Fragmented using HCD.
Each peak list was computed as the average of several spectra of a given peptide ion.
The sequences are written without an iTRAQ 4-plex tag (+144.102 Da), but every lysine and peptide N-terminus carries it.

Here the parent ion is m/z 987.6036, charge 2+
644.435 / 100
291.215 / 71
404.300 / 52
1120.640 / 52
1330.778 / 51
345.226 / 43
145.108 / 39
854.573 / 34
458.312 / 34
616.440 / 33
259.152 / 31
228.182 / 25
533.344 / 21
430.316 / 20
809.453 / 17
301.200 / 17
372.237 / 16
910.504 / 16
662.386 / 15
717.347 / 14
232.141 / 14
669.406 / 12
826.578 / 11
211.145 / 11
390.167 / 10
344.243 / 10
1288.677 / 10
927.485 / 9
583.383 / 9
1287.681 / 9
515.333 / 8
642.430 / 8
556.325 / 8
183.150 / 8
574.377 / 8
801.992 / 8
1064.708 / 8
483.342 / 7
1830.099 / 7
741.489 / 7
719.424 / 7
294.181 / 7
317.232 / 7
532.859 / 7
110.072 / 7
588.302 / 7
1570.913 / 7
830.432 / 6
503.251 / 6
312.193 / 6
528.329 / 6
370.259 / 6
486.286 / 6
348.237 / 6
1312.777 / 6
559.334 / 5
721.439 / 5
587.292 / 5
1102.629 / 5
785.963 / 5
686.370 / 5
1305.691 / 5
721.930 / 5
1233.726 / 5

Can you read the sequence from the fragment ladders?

From precursor m/z 987.6036 and charge 2+, the neutral mass comes to 1973.193 Da.

y series, C-terminal residue first, counted from water plus a proton (19.018):
y1 291.215: +272.197 = K(+144.10)
y2 404.300: +113.085 = L/I
y3 533.344: +129.044 = E
y4 662.386: +129.042 = E
y5 809.453: +147.067 = F
y6 910.504: +101.051 = T
y8 1120.640: +210.136 = possibly L/I + P
y9 1233.726: +113.086 = L/I
y10 1330.778: +97.052 = P
Interval from the last y ion to the full peptide (MH+): 643.42 = an open gap

b series, N-terminal end first, starting from the mass of a proton (1.007):
b1 259.152: +258.145 = N with the terminal +144.10
b2 372.237: +113.085 = L/I
b3 644.435: +272.198 = K(+144.10)
b4 741.489: +97.054 = P
b5 854.573: +113.084 = L/I
b7 1064.708: +210.135 = possibly L/I + P
b ion 1570.913: +506.205 = an open gap
Taking water and the last b ion from MH+ leaves 385.28 = possibly K(+144.10) + L/I

These singly charged ions give only part of the sequence: NLKPL<gap 210.135>TFEELK. Read L as L or I.

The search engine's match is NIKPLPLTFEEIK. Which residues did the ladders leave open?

- PL: calculated 210.137, observed 210.135
Whole peptide: calculated 1973.193 Da, measured 1973.193.

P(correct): 99%
Peak annotations: intact tag (145.108), internal-PL-CO (183.150), internal-PL (211.145), b1 (259.152), y1 (291.215), internal-PLT-H2O (294.181), internal-PLT (312.193), a2 (344.243), internal-KP (370.259), b2 (372.237), y2 (404.300), internal-IKP (483.342), y3-H2O (515.333), b7²⁺ (532.859), y3 (533.344), b8-H2O²⁺ (574.377), b8²⁺ (583.383), internal-PLTFE (588.302), a3 (616.440), b3 (644.435), y4 (662.386), internal-PLPLTF (669.406), internal-PLTFEE (717.347), b10²⁺ (721.439), b10²⁺+i (721.930), b4 (741.489), b11²⁺ (785.963), y11²⁺ (801.992), y5 (809.453), a5 (826.578), b5 (854.573), y6 (910.504), b7 (1064.708), y8-H2O (1102.629), y8 (1120.640), y9 (1233.726), y10 (1330.778), b11 (1570.913)